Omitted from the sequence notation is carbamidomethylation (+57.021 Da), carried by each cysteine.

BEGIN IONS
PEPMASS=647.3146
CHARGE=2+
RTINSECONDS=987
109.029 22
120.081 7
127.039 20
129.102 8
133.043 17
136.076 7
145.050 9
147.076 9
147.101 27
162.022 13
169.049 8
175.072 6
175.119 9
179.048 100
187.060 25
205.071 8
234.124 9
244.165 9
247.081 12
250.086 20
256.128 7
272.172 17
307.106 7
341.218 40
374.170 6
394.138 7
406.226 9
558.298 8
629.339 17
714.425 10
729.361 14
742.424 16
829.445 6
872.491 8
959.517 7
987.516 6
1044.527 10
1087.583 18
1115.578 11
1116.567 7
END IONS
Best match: RGSGTVALSASGAC - 99%
Modifications: only the fixed ones
Formula: C50H88N18O20S
Precursor error: +0.3 ppm
Backbone bonds with an ion: 8 of 13
Observed mass: 1292.615 Da
Cleavage: one end was not made by the enzyme
Peak assignments:
C(cam) immonium	133.04
y1	179.05
y2	250.09
y3	307.11
y4	394.14
b9-H2O²⁺	406.23
b6	558.30
b7	629.34
a8	714.43
b8	742.42
b9	829.45
b11	987.52
b12	1044.53
a13	1087.58
b13	1115.58

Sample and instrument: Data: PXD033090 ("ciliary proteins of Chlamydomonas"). Sampled organism(s): Chlamydomonas reinhardtii. Experimental condition: strain: 21gr (CC-1690, mt+); genotype: wild type; material: cilia. Digested with trypsin. How were the spectra acquired? On Q Exactive HF, using HCD.